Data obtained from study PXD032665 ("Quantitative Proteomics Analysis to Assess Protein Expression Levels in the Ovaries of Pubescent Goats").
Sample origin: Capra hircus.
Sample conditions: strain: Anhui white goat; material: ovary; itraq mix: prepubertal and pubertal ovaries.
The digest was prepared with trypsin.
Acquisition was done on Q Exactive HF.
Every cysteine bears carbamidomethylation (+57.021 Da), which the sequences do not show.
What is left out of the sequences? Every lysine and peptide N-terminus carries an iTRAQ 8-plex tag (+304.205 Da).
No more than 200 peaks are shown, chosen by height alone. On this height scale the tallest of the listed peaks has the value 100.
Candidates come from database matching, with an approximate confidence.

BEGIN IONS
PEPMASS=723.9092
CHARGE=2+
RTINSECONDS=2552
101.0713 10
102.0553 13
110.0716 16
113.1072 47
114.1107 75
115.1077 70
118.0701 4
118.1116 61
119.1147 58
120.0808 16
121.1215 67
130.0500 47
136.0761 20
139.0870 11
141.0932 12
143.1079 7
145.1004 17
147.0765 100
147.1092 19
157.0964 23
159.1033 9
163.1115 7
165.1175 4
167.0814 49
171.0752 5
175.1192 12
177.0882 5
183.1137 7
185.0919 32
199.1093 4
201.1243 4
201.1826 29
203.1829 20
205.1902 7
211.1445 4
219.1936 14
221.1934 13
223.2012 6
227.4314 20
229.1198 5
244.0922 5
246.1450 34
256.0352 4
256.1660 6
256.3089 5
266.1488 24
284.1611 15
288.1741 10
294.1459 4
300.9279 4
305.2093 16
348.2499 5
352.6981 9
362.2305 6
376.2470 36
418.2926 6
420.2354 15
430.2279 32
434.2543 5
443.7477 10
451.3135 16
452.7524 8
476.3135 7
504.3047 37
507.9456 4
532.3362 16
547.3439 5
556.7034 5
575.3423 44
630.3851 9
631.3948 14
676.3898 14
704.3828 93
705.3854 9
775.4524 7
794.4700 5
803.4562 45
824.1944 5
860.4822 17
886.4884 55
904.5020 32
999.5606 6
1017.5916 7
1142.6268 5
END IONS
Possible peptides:
  AQAEVTLPSVQ (prob. 0.99)
PTMs: only the fixed ones; Elemental formula: C56[13C]7H107N16[15N]O21; Calculated monoisotopic mass: 1445.8033 Da; Precursor error: +0.4 ppm; Matched intensity: 71%; Protein match: AHNAK nucleoprotein 2 (AHNAK2, A0A452EAM6); Neutral mass: 1445.804 Da; Cleavage: one end was not made by the enzyme
Fragment matches:
101.0713,imm. Q
102.0553,imm. E
113.1072,reporter ion
114.1107,reporter ion
115.1077,reporter ion
118.1116,reporter ion
119.1147,reporter ion
121.1215,reporter ion
130.0500,y1-NH3
147.0765,y1
157.0964,int. PS-CO
167.0814,int. PS-H2O
183.1137,int. VT-H2O
185.0919,int. PS
201.1243,int. VT
211.1445,int. LP
229.1198,y2-NH3
246.1450,y2
266.1488,int. PSV-H2O
284.1611,int. PSV
305.2093,cleaved tag
348.2499,a1
376.2470,b1
430.2279,y4
476.3135,a2
504.3047,b2
547.3439,a3
575.3423,b3
676.3898,a4
704.3828,b4
705.3854,b4 M+1
803.4562,b5
886.4884,b6-H2O
904.5020,b6
999.5606,b7-H2O
1017.5916,b7